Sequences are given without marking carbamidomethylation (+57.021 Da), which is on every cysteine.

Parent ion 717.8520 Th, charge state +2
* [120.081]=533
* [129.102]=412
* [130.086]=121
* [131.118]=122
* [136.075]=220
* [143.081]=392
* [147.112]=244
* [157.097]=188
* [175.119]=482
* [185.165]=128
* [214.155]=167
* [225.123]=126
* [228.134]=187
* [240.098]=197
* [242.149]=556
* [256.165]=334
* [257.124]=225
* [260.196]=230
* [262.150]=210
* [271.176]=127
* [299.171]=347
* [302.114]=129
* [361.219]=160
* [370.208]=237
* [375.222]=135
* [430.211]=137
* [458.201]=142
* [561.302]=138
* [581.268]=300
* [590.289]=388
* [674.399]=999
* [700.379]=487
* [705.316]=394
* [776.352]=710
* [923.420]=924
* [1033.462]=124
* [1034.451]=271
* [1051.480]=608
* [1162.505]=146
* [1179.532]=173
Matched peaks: 923.420: y8; 776.352: y7; 1051.480: y9; 242.149: int. LQ; 120.081: imm F; 175.119: y1; 705.316: y6; 143.081: b1; 590.289: y5; 256.165: b2; 581.268: y10-H2O++; 1034.451: y9-NH3; 370.208: int. LQQ; 257.124: int. QQ; 262.150: y2; 1179.532: y10; 214.155: int. LQ-CO; 361.219: y3; 1162.505: y10-NH3; 1033.462: y9-H2O
Candidate sequences:
* [Carbamyl]-VLQQFADNDVSR (confidence 85%)
* none of these (confidence 15%)
Modifications: carbamylation on the N-terminus
Monoisotopic mass: 1433.6899 Da
Precursor mass error: -0.3 ppm
Share of listed intensity explained: 60%
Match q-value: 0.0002
Protein: Peroxisomal multifunctional enzyme type 2 (HSD17B4, P51659)
Taxon: Homo sapiens
Neutral mass: 1433.689 Da
Residues the ladder does not order: N8-D9

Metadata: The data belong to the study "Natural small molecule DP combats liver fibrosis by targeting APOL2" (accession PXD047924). The sample derives from Homo sapiens. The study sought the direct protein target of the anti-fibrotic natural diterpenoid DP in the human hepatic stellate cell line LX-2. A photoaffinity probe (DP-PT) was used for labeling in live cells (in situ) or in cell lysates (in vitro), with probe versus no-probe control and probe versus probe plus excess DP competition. Sample conditions: strain: LX-2; material: hepatic stellate cells (live-cell labeling); comparison: 20 µM DP-PT probe versus 20 µM DP-PT probe plus 100 µM DP. Protein cleavage by trypsin. Which instrument and fragmentation? Q Exactive and HCD.